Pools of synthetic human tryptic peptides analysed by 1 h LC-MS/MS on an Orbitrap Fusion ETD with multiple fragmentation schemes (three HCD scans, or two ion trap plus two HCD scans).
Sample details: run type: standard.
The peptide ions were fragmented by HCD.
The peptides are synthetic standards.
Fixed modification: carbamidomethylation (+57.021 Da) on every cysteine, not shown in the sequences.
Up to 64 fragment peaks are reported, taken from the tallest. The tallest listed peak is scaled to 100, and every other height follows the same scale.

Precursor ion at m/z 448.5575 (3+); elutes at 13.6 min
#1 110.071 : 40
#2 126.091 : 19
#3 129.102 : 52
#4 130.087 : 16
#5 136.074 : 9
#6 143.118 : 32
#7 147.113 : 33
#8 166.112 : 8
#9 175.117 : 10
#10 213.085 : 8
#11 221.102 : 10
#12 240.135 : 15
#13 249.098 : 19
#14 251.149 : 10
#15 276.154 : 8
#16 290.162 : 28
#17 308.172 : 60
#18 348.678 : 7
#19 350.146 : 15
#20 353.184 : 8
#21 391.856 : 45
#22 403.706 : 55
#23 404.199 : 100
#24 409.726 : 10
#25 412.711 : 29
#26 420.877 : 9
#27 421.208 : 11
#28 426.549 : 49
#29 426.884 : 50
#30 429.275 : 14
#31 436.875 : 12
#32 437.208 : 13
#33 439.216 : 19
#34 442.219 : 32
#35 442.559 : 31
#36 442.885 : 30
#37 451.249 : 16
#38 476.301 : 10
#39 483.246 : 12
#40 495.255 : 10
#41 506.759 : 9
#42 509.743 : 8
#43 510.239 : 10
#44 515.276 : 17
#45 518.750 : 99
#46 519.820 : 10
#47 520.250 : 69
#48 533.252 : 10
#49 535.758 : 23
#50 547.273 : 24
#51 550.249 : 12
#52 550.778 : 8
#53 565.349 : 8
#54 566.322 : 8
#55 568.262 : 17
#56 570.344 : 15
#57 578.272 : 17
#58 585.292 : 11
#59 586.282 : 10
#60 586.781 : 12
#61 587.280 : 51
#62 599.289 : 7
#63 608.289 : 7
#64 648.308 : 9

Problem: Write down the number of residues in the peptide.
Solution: Peptide length = 11 residues.

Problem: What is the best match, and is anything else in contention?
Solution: GLHPDQKEYEK [high]

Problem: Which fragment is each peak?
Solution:
110.071  imm H
129.102  y1-H2O
130.087  y1-NH3
136.074  imm Y
143.118  a2
147.113  y1
213.085  internal PD
251.149  internal LH
276.154  y2
290.162  b3-H2O
308.172  b3
348.678  y5++
350.146  internal HPD
391.856  y9+++
403.706  y6-H2O++
404.199  y6-NH3++
412.711  y6++
421.208  y3-H2O
439.216  y3
442.559  p-H2O+++
442.885  p-NH3+++
509.743  y8-H2O++
510.239  y8-NH3++
518.750  y8++
520.250  b5
550.249  y4-H2O
568.262  y4
578.272  y9-H2O++
587.280  y9++
648.308  b6